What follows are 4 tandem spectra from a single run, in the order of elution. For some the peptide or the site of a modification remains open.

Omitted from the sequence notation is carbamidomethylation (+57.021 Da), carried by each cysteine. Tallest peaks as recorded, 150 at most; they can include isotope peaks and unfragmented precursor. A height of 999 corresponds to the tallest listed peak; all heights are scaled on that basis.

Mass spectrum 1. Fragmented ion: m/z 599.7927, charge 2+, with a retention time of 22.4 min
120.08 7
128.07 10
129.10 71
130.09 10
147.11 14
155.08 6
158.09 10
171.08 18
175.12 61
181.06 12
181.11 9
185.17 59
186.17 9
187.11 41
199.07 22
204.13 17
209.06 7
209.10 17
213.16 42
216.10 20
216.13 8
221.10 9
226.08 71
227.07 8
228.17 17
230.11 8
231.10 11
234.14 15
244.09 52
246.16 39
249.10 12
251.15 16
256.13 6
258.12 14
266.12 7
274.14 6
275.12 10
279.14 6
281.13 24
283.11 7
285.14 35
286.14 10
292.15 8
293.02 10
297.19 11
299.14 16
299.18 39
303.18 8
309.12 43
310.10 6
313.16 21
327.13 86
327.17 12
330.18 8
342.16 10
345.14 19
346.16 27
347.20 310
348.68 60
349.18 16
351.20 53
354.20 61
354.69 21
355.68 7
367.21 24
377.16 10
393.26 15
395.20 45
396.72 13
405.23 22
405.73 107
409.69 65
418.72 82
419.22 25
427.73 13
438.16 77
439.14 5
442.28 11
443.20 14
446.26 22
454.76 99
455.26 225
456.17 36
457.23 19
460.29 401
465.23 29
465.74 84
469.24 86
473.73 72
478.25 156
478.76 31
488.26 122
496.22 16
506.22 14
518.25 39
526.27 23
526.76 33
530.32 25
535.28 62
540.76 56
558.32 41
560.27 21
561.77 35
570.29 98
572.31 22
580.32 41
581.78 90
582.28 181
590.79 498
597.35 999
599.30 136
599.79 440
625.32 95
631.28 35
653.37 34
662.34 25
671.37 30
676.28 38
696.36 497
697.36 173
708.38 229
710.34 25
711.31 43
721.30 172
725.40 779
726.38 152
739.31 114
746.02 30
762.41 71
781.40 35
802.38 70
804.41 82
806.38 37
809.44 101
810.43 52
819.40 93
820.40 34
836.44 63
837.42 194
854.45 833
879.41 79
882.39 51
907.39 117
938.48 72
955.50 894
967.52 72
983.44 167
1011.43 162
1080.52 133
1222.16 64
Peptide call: ENTQ[+0.9840]QHITAR
Chance of being right: 0.80
Runners-up: ENTQQ[+0.9840]HITAR (prob. 0.20)
Taxon: Homo sapiens
Labelled peaks for the leading candidate: 175.12: y1 +R, 246.16: y2 +A, 347.20: y3 +T, 460.29: y4 +I, 597.35: y5 +H, 299.18: y5^2, 725.40: y6 +Q, 854.45: y7 +Q[+0.9840], 427.73: y7^2, 955.50: y8 +T, 478.25: y8^2, 535.28: y9^2 +N, 244.09: b2 +EN, 345.14: b3 +T, 739.31: b6 +Q[+0.9840]QH, 158.09: y1-17, 330.18: y3-17, 442.28: y4-18, 580.32: y5-17, 708.38: y6-17, 354.20: y6-18^2, 354.69: y6-17^2, 836.44: y7-18, 837.42: y7-17, 418.72: y7-18^2, 469.24: y8-18^2, 526.27: y9-18^2, 526.76: y9-17^2, 226.08: b2-18, 227.07: b2-17, 327.13: b3-18, 456.17: b4-18, 721.30: b6-18, 216.10: a2, 711.31: a6, 590.79: prec-18^2, 231.10: int TQ[+0.9840], 251.15: int HI, 266.12: int QH, 496.22: int TQ[+0.9840]QH, 419.22: y7-18^2 isotope, 478.76: y8^2 isotope

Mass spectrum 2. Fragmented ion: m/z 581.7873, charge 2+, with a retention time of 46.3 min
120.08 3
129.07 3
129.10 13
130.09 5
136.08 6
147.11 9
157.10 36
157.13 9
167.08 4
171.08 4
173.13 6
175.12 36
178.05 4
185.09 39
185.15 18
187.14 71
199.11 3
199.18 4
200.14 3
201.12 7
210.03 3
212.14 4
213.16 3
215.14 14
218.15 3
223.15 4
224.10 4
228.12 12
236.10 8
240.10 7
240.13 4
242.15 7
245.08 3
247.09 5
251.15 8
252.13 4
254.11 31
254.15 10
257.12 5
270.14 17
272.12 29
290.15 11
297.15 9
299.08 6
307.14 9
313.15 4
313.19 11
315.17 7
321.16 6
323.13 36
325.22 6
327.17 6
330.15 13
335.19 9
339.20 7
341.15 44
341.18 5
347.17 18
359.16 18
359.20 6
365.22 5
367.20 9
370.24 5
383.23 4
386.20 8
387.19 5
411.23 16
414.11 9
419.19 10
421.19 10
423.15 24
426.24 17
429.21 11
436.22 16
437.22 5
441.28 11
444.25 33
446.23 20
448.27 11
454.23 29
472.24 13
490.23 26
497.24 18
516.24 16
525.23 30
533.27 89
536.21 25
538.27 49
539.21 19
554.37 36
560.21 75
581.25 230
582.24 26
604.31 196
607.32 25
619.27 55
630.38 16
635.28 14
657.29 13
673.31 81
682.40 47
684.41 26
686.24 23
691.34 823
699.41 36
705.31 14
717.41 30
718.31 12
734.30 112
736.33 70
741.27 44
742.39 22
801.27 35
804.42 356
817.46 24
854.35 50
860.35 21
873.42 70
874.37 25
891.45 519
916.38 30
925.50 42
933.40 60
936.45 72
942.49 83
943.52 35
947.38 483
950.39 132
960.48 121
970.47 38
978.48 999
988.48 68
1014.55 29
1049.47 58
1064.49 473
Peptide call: SPSSLSASVGDR
Chance of being right: 0.99
Elemental formula: C46H79N15O20 | Calculated monoisotopic mass: 1161.5626 Da | Matched intensity: 50% | Specificity: one end was not made by the enzyme
Labelled peaks: 175.12: y1 +R, 290.15: y2 +D, 347.17: y3 +G, 446.23: y4 +V, 533.27: y5 +S, 604.31: y6 +A, 691.34: y7 +S, 804.42: y8 +L, 891.45: y9 +S, 978.48: y10 +S, 538.27: y11^2 +P, 185.09: b2 +SP, 272.12: b3 +S, 359.16: b4 +S, 472.24: b5 +L, 429.21: y4-17, 516.24: y5-17, 960.48: y10-18, 167.08: b2-18, 254.11: b3-18, 341.15: b4-18, 454.23: b5-18, 157.10: a2, 444.25: a5, 173.13: int SL-28, 201.12: int SL, 315.17: int ASVG

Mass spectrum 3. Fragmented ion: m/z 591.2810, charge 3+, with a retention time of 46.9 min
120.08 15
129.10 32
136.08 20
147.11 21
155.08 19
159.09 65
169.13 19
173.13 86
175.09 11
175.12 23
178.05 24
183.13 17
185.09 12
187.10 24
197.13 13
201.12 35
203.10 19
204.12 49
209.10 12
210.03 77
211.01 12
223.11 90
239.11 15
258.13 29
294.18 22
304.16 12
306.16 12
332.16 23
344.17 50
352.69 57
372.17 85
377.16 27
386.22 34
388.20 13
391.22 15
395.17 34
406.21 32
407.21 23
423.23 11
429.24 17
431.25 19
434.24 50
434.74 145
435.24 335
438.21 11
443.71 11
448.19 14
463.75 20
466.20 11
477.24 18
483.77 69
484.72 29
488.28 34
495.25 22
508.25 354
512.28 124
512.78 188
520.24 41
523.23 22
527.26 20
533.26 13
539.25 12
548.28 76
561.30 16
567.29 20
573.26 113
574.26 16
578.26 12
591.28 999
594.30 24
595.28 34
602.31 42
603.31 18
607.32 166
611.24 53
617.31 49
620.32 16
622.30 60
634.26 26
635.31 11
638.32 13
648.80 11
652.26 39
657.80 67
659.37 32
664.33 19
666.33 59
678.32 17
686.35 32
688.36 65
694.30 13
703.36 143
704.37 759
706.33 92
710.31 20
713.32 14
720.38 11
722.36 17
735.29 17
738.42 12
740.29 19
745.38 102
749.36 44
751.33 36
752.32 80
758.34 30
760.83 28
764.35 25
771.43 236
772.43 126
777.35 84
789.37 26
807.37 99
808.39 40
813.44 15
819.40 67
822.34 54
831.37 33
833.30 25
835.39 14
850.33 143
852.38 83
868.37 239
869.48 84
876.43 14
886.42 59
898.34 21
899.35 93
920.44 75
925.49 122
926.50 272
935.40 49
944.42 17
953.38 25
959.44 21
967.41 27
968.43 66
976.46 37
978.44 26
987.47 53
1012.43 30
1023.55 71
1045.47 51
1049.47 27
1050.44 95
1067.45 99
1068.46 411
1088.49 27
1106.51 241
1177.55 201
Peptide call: TVQQ[+0.9840]HAGETDPVTTMR
Chance of being right: 0.55
Runners-up: TVQ[+0.9840]QHAGETDPVTTMR (prob. 0.45)
Taxon: Homo sapiens
Labelled peaks for the leading candidate: 175.12: y1 +R, 306.16: y2 +M, 508.25: y4 +TT, 607.32: y5 +V, 704.37: y6 +P, 352.69: y6^2, 819.40: y7 +D, 920.44: y8 +T, 1106.51: y10 +GE, 1177.55: y11 +A, 657.80: y12^2 +H, 201.12: b2 +TV, 595.28: b5 +QQ[+0.9840]H, 666.33: b6 +A, 852.38: b8 +GE, 1068.46: b10 +TD, 1088.49: y10-18, 648.80: y12-18^2, 713.32: y13-18^2, 777.35: y14-18^2, 578.26: b5-17, 1050.44: b10-18, 574.26: b11-18^2, 173.13: a2, 567.29: a5, 591.28: prec^3, 886.42: prec^2, 395.17: int QQ[+0.9840]H, 466.20: int QQ[+0.9840]HA

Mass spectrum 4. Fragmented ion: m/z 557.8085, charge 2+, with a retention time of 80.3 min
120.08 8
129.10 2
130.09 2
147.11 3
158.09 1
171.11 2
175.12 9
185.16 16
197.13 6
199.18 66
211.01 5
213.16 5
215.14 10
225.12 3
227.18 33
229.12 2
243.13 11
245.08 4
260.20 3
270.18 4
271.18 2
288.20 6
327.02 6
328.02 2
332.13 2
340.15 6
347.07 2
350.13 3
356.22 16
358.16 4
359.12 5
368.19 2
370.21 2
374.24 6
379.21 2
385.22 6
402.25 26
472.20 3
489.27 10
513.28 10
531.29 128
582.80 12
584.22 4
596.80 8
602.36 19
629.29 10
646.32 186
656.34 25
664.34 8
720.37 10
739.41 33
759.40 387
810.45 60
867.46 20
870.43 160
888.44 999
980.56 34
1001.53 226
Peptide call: LLELDENLR
Chance of being right: 0.99
Elemental formula: C48H83N13O17 | Calculated monoisotopic mass: 1113.6030 Da | Matched intensity: 88% | Taxon: Homo sapiens | Specificity: one end was not made by the enzyme
Labelled peaks: 175.12: y1 +R, 288.20: y2 +L, 402.25: y3 +N, 531.29: y4 +E, 646.32: y5 +D, 759.40: y6 +L, 888.44: y7 +E, 1001.53: y8 +L, 227.18: b2 +LL, 356.22: b3 +E, 158.09: y1-17, 271.18: y2-17, 385.22: y3-17, 513.28: y4-18, 629.29: y5-17, 870.43: y7-18, 199.18: a2, 215.14: int LE-28, 225.12: int LE-18, 229.12: int LD, 243.13: int LE, 245.08: int DE, 340.15: int ELD-18, 358.16: int ELD, 359.12: int DEN, 472.20: int LDEN

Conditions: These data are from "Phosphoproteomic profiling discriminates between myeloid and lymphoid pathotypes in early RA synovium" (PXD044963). Species sampled: Homo sapiens. enzyme=trypsin. What were the spectra measured on? Q Exactive.